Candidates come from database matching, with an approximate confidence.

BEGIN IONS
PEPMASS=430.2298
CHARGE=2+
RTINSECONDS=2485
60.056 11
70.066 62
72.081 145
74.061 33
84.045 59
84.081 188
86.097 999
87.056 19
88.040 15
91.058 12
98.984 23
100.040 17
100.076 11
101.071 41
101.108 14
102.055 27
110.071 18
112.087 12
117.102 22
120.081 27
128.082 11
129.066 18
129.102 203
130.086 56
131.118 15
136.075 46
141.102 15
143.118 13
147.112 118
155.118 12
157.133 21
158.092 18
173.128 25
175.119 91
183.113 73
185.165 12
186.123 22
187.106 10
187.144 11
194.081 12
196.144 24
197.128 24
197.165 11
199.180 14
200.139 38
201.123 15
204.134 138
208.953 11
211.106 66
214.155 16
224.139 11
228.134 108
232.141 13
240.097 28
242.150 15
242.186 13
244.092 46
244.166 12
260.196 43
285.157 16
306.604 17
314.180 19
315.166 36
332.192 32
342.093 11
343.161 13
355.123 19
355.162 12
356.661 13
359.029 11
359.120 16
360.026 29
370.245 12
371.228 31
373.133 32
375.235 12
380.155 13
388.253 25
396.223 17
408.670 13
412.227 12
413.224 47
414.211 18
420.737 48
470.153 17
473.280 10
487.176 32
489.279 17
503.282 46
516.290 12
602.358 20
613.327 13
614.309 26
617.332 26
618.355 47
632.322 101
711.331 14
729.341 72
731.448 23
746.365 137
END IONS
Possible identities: {"LNEDQLK": "90%", "LNEDQIK": "5%"}
Modified residues: none | Elemental formula: C36H62N10O14 | Precursor error: +0.4 ppm | Matched intensity: 61% | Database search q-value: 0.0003 | Order not shown by the fragments: none
What each peak is (top candidate):
ion	m/z
Imm-E-H2O	84.05
Imm-K-NH3	84.08
Imm-L/I	86.10
Imm-N	87.06
Imm-D	88.04
Imm-Q	101.07
Imm-K	101.11
Imm-E	102.06
y1-H2O	129.10
y1-NH3	130.09
y1	147.11
a2	200.14
b2-NH3	211.11
internal QL-CO	214.16
b2	228.13
internal QL	242.15
y2-H2O	242.19
internal NE	244.09
y2	260.20
internal EDQ-H2O	355.12
internal NED	359.12
y3-H2O	370.25
y3-NH3	371.23
internal EDQ	373.13
y3	388.25
internal NEDQ	487.18
y4	503.28
y5-H2O	614.31
y5	632.32
y6-NH3	729.34
y6	746.37

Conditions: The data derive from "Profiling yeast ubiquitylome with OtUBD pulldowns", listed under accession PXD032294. Material from Saccharomyces cerevisiae was analysed. Yeast grown in YPD to mid-log phase and lysed by cryogrinding with NEM. Lysate was native or urea-denatured, then pulled down with OtUBD or control resin and eluted with glycine pH 2.5. Proteins were MMTS-alkylated, trypsin-digested and analysed by LC-MS/MS on a Q Exactive. Recorded for this sample: material: whole cell lysate, affinity pulldown eluate; medium: YPD; time: mid-exponential phase. The digest was prepared with trypsin. Spectra were acquired on Q Exactive.